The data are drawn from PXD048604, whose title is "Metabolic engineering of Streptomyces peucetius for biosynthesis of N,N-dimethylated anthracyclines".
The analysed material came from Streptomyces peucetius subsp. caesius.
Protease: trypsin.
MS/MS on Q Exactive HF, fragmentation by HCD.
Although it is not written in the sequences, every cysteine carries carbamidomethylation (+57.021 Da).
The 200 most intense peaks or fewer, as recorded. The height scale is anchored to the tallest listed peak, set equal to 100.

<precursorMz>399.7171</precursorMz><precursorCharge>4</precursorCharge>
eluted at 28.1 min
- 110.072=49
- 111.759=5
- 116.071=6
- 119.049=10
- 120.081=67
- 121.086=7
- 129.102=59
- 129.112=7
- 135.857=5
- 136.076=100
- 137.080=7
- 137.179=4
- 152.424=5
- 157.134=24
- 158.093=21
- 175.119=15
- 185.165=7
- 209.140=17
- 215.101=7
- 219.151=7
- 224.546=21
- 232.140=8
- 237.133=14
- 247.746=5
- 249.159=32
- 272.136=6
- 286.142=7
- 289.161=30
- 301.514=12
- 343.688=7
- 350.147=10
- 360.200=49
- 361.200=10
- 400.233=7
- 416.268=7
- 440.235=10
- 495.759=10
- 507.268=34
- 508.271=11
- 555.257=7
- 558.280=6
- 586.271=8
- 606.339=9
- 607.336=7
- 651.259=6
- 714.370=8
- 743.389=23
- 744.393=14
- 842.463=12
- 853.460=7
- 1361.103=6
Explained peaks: 175.12 [y1 +R], 232.14 [y2 +G], 289.16 [y3 +G], 360.20 [y4 +A], 507.27 [y5 +F], 606.34 [y6 +V], 743.39 [y7 +H], 842.46 [y8 +V], 853.46 [b7], 495.76 [b8 2+ +H], 158.09 [y1-NH3], 272.14 [y3-NH3], 249.16 [a2], 209.14 [internal HV-CO], 237.13 [internal HV], 350.15 [internal PDH], 586.27 [internal PDHVH], 110.07 [H immonium], 120.08 [F immonium], 129.11 [R immonium], 136.08 [Y immonium], 121.09 [F immonium iso1], 137.08 [Y immonium iso1], 361.20 [y4 iso1], 508.27 [y5 iso1], 744.39 [y7 iso1]
Match: YIKPDHVHVFAGGR (confidence 99%)
PTMs: none | Molecular formula: C74H110N22O18 | Error: +1.5 ppm | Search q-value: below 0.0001 | Stretches of unproven order: Y1-H6